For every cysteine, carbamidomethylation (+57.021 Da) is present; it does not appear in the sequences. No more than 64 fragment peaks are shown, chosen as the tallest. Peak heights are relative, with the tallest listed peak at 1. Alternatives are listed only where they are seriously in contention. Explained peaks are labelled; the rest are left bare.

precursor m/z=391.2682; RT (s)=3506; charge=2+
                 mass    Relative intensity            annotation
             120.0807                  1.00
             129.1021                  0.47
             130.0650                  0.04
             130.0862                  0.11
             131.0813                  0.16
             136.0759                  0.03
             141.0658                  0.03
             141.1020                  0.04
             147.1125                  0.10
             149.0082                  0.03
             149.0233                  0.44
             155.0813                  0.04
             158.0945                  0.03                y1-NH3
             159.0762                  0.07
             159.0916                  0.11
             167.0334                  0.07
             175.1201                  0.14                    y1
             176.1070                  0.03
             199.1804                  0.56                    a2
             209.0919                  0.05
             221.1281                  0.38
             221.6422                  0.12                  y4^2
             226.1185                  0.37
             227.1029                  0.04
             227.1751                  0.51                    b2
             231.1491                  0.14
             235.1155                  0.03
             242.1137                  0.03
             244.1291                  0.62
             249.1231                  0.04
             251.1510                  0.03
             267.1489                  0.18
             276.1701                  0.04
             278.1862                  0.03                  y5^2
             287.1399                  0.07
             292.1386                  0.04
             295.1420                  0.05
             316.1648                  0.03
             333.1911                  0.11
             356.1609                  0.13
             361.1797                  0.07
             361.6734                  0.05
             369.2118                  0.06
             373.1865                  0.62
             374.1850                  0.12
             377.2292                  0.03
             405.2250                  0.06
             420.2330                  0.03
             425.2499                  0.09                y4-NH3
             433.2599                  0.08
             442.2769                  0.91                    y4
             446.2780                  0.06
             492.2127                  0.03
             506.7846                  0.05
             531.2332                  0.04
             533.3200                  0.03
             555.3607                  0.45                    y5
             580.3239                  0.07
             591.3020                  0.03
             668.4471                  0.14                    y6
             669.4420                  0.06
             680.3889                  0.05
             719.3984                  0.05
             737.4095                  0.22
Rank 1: ILIPGIR [probable, 85%]
Elemental formula: C37H68N10O8
Calculated mass: 780.5222 Da
Precursor error: -0.4 ppm
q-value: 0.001
Order not shown by the fragments: P4-I6

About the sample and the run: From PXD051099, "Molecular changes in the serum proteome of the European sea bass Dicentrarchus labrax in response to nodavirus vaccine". Sample origin: Dicentrarchus labrax. Conditions of this sample: material: blood serum. Peptides were produced with trypsin as the protease. Mass spectrometer: Orbitrap Exploris 480.